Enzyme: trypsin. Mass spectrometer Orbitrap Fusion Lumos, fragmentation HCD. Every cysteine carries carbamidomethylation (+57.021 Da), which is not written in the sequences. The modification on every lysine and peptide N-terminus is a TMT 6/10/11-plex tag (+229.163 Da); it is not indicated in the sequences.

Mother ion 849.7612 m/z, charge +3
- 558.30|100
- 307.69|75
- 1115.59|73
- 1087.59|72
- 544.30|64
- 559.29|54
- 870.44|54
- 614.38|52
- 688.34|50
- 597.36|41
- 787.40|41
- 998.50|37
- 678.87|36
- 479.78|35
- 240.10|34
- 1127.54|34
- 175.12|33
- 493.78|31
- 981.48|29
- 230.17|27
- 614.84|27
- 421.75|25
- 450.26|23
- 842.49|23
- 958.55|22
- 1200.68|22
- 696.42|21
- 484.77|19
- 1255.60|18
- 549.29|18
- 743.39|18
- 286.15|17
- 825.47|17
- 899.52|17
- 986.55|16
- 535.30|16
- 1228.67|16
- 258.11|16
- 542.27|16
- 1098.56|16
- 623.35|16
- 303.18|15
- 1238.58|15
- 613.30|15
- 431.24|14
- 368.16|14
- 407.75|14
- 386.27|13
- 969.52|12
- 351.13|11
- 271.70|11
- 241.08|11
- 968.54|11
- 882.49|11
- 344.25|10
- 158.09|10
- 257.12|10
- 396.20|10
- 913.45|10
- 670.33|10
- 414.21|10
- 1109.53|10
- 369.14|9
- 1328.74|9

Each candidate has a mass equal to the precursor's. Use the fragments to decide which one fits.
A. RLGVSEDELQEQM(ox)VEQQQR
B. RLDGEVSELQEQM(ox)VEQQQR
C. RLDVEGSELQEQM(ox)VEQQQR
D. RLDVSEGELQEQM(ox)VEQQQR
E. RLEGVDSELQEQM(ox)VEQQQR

The answer is C. In terms of matched b and y ions, the counts are 15 for A, 19 for B, 21 for C, 17 for D and 17 for E.

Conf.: secure, 99%
Ions assigned: 558.30 b8^2+, 307.69 b3^2+, 1115.59 b8, 1087.59 a8, 559.29 y4, 870.44 y7-64, 614.38 b3, 688.34 y5, 597.36 b3-17, 787.40 y6, 998.50 y8-64, 678.87 b10^2+, 240.10 internal QE-18, 1127.54 y9-64, 175.12 y1, 493.78 b7^2+, 230.17 intact tag, 614.84 b9^2+, 421.75 b5^2+, 450.26 b6^2+, 842.49 b5, 958.55 a7, 1200.68 a9, 696.42 b4-17, 484.77 b7-18^2+, 1255.60 y10-64, 549.29 b8-18^2+, 743.39 b11^2+, 286.15 y2-17, 825.47 b5-17, 899.52 b6, 986.55 b7, 1228.67 b9, 258.11 internal QE, 542.27 y4-17, 1098.56 b8-17, 303.18 y2, 431.24 y3, 386.27 b1, 969.52 b7-17, 968.54 b7-18, 882.49 b6-17, 158.09 y1-17, 257.12 internal QQ, 670.33 y5-18, 414.21 y3-17